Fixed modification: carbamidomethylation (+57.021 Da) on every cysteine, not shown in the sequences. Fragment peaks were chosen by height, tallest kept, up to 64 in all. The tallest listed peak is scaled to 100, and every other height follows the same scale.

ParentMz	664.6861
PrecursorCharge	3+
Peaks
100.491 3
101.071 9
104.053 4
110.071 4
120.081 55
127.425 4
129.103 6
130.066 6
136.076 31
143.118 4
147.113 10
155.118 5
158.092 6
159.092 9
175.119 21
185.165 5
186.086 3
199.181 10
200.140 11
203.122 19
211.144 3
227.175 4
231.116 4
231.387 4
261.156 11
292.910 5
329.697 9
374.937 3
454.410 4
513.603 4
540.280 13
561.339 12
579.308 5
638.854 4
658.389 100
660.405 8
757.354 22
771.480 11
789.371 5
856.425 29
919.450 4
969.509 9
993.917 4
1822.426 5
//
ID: VAGDFADLFGEVLPSVSLR
Confidence in the match: high
Modified residues: none; Formula: C91H142N22O28; Theoretical neutral mass: 1991.0364 Da; Mass error: +0.0 ppm; Explained intensity: 47%; Bonds covered: 5 of 18; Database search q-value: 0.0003; Protein's organism: Trypanosoma brucei; Measured neutral mass: 1991.036 Da; Order not shown by the fragments: V1-L8, F9-V12, S15-L18
Fragment assignments: y_1 175.119, y_5 561.339, y_6 658.389, y_6^2 329.697, y_7 771.480, b_8 789.371, y_1-NH3 158.092, a_2 143.118, a_3 200.140, int LP 211.144, F immonium 120.081

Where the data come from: The sample was sourced from Trypanosoma brucei. Conditions of this sample: material: cells; time: bloodstream form. Digestion was done with trypsin. Spectra from Q Exactive. Charge deconvolution was applied to those fragments whose charge was readable.